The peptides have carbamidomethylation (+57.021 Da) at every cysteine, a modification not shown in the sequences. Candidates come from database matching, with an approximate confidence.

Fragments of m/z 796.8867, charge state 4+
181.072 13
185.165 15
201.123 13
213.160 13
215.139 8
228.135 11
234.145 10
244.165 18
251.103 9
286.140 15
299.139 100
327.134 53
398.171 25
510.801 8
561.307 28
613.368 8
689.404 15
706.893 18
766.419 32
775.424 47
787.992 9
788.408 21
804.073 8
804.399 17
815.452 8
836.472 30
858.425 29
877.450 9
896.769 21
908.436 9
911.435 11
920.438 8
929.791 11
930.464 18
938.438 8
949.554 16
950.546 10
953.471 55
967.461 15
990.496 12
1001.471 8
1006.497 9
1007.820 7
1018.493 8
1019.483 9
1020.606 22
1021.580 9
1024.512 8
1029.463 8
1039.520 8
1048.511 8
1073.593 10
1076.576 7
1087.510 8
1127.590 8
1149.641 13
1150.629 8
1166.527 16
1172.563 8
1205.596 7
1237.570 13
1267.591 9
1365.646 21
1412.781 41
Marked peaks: 234.145 (y2) | 561.307 (y5) | 689.404 (y6) | 836.472 (y7) | 949.554 (y8) | 510.801 (y9^2) | 1149.641 (y10) | 1205.596 (y21^2) | 804.073 (y21^3) | 858.425 (y22^3) | 896.769 (y23^3) | 929.791 (y24^3) | 953.471 (y25^3) | 1007.820 (y26^3) | 327.134 (b2) | 398.171 (b3) | 967.461 (b8-H2O) | 1166.527 (b20-NH3^2) | 299.139 (a2) | 251.103 (internal-SY) | 286.140 (internal-AVN[Deamidated])
Best candidate: YYAVN[Deamidated]YPLRDGIDDESYEAIFKPVMSK [leaning, 80%] or YYAVNYPLRDGIDDESYEAIFKPVMSK as its M+1 isotope [doubtful, 20%]
The extra dalton could be deamidation or an isotope peak.
Protein match: Histone deacetylase 1 (HDAC1, Q13547); Organism: Homo sapiens; Neutral mass: 3183.518 Da

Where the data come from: Organism(s): Homo sapiens. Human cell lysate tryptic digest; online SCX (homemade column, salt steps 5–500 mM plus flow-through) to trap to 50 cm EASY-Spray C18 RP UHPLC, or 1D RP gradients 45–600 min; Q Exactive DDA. Recorded for this sample: run type: fraction series; material: cell lysate tryptic digest; method: 2D SCX-RP UHPLC-MS/MS, long gradients; fraction: SCX 50 mM salt step. The proteins were cleaved with trypsin. Fragment ions were generated by HCD.